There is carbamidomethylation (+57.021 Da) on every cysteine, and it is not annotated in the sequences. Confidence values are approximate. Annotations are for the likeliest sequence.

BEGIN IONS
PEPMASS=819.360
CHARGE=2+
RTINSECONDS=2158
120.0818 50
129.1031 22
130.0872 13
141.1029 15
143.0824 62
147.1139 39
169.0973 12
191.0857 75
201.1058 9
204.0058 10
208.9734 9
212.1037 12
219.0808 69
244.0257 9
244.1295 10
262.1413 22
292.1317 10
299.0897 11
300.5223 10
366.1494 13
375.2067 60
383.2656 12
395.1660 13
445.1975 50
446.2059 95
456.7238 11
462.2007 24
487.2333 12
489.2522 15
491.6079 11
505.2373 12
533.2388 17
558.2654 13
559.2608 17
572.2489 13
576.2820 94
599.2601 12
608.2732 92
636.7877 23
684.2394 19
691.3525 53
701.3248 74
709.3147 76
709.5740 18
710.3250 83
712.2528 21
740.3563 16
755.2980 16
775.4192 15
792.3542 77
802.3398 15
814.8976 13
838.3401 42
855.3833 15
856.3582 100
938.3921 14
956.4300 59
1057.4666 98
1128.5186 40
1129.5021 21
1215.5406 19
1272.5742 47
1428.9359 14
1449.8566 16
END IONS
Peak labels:
120.0818 → immonium F
129.1031 → y1-H2O
130.0872 → y1-NH3
147.1139 → y1
191.0857 → a2
212.1037 → NP internal
219.0808 → b2
292.1317 → FGS internal
366.1494 → b3
375.2067 → y3
489.2522 → y4
608.2732 → y11++
636.7877 → y12++
701.3248 → y13-H2O++
710.3250 → y13++
740.3563 → y6
855.3833 → y7
956.4300 → y8
1057.4666 → y9
1128.5186 → y10
1215.5406 → y11
1272.5742 → y12
Best hit: SMFGSATTDNHNPMK, high
PTMs: none | Elemental formula: C67H104N20O24S2 | Monoisotopic mass: 1636.6974 Da | Bond coverage: 11 of 14 | Order not fixed by the main ion series: S1-M2, N10-H11, P13-M14

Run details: Sampled organism(s): Homo sapiens. MS2 fragmentation method: HCD.